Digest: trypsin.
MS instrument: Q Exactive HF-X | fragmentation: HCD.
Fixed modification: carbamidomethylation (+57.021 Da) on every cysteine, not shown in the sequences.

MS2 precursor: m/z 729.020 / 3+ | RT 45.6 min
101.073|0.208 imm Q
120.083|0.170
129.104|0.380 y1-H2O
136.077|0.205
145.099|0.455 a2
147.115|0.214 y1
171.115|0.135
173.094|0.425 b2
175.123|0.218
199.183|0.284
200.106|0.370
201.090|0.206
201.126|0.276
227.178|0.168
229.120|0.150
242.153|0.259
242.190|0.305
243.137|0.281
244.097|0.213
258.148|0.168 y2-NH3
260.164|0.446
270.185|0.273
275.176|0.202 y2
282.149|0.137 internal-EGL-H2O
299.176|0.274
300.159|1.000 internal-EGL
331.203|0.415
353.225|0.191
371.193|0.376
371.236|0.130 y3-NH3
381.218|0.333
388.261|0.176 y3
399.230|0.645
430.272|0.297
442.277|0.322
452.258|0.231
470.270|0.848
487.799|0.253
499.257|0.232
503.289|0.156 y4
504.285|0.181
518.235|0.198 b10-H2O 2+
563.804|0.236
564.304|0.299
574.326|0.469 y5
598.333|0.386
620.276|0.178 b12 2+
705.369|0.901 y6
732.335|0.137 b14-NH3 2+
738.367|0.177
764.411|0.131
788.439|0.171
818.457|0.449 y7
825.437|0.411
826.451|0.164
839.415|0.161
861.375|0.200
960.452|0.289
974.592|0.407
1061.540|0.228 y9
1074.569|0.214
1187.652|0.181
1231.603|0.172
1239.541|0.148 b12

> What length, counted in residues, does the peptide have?
The peptide is 20 residues long.

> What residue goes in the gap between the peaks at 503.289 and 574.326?
Here the gap is 71.037, a match for alanine (A) with its residue mass of 71.037.

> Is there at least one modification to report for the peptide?
Modifications to report: none.

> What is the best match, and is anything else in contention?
{"TAEGLHENNSADQLMADIQK": "99%"}

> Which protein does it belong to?
Aromatic acid exporter family protein (RAK27_01040, A0AAW9JLG8, Carnobacterium maltaromaticum), residues 263 to 282.

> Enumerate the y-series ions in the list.
y1, y2, y3, y4, y5, y6, y7 and y9.

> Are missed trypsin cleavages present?
No.